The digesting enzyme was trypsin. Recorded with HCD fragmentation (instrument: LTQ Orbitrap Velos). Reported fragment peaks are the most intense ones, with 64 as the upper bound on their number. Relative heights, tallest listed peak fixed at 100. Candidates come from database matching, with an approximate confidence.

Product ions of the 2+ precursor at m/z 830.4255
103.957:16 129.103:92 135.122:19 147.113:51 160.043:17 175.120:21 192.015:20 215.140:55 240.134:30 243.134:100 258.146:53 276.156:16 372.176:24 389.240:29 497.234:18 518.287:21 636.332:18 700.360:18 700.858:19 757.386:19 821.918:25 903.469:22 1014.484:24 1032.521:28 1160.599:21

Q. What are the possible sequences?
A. IEEQKEEQKELEK
Estimated confidence: 0.99

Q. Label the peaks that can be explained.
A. 147.113 is y1 +K, 276.156 is y2 +E, 389.240 is y3 +L, 518.287 is y4 +E, 903.469 is y7 +EQK, 1032.521 is y8 +E, 243.134 is b2 +IE, 372.176 is b3 +E, 1014.484 is b8, 129.103 is y1-18, 258.146 is y2-18, 636.332 is y10-17^2+, 700.360 is y11-18^2+, 700.858 is y11-17^2+, 215.140 is a2, 821.918 is precursor-17^2+

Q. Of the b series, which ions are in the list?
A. b2, b3 and b8.